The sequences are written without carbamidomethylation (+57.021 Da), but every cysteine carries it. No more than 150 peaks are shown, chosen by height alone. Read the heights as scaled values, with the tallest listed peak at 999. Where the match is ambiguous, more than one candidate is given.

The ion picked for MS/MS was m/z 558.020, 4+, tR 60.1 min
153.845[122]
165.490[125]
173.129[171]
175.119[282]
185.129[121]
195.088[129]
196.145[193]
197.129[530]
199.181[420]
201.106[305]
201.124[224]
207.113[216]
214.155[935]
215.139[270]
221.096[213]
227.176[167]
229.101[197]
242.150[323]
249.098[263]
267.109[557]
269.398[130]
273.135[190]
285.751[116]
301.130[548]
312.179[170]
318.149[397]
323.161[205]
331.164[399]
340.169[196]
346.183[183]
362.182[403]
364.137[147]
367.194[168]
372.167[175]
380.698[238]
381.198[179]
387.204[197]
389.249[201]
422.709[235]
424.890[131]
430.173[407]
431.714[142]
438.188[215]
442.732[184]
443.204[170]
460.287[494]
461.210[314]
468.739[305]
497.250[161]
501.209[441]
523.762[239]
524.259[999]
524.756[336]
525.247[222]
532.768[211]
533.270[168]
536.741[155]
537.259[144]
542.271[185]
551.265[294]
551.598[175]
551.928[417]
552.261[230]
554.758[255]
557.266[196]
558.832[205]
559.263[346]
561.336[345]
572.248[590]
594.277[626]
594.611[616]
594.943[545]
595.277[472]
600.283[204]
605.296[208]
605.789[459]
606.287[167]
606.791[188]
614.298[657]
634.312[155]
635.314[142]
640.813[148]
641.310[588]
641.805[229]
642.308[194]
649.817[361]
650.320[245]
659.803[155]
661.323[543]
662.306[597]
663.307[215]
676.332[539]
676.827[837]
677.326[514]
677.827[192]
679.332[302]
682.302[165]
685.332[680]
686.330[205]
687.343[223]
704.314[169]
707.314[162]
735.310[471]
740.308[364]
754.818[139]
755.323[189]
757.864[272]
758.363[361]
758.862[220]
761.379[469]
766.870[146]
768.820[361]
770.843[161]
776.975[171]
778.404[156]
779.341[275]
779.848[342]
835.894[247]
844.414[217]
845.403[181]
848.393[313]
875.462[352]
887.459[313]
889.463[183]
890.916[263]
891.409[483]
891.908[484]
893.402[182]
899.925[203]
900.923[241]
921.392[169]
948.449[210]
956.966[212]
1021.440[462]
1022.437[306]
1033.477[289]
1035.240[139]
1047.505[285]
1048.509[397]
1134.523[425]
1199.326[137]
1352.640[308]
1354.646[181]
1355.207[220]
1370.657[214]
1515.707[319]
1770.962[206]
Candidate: QIYHHVTGQYAAYHELPMA
Est. probability: 0.99
Alternative assignments: none
Mods: none; Chemical formula: C102H145N27O28S; Theoretical neutral mass: 2228.0473 Da; Bond coverage: 13 of 18; Residues the ladder does not order: Q1-I2, Y3-H4, T7-G8, H14-E15, M18-A19
Fragment matches: 524.259 is b4-H2O | 214.155 is a2 | 676.827 is b12-NH3^2 | 685.332 is b12^2 | 614.298 is b10^2 | 662.306 is b5-NH3 | 641.310 is b11-NH3^2 | 267.109 is internal-HE | 301.130 is internal-YH | 661.323 is b5-H2O | 676.332 is b12-H2O^2 | 677.326 is b12-NH3^2 13C | 891.908 is b15-NH3^2 13C | 891.409 is b15-NH3^2 | 761.379 is b6-NH3 | 605.789 is b10-NH3^2 | 501.209 is internal-AYHE | 430.173 is internal-YHE | 331.164 is b5-H2O^2 | 318.149 is y3 | 649.817 is b11^2 | 758.363 is b13-NH3^2 | 242.150 is b2 | 1515.707 is b13-NH3 | 1352.640 is b12-NH3 | 468.739 is b8^2 | 201.106 is internal-PM-CO | 679.332 is b5 | 1047.505 is b9-NH3 | 757.864 is b13-H2O^2 | 249.098 is internal-HE-H2O | 890.916 is b15-H2O^2 | 835.894 is y15-NH3^2 | 650.320 is b11^2 13C | 523.762 is b9-H2O^2 | 380.698 is b6-H2O^2 | 201.124 is internal-VT | 525.247 is b4-NH3 | 758.862 is b13-NH3^2 13C | 663.307 is b5-NH3 13C | 438.188 is internal-YHH | 221.096 is y2 | 532.768 is b9^2 | 605.296 is b10-H2O^2 | 600.283 is b15^3 | 899.925 is b15^2 | 229.101 is internal-PM | 387.204 is b3-H2O | 340.169 is b5^2 | 677.827 is b12-NH3^2 13C2 | 273.135 is internal-YH-CO | 606.791 is b10-NH3^2 13C2 | 542.271 is b4 | 381.198 is b6-H2O^2 13C | 372.167 is internal-AYH | 173.129 is internal-VT-CO | 443.204 is internal-AAYH | 533.270 is b9^2 13C | 606.287 is b10-NH3^2 13C | 778.404 is b6 | 640.813 is b11-H2O^2 | 766.870 is b13^2 | 537.259 is internal-YHHV | 431.714 is b7-NH3^2

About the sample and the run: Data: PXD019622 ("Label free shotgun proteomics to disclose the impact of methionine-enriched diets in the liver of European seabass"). Sampled organism(s): Dicentrarchus labrax. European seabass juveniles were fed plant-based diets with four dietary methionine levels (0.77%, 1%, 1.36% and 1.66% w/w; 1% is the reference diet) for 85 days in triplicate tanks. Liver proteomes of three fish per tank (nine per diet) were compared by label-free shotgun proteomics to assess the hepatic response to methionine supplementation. Sample details: material: liver; time: 85 days of feeding. Digestion: trypsin. Data were collected on Q Exactive.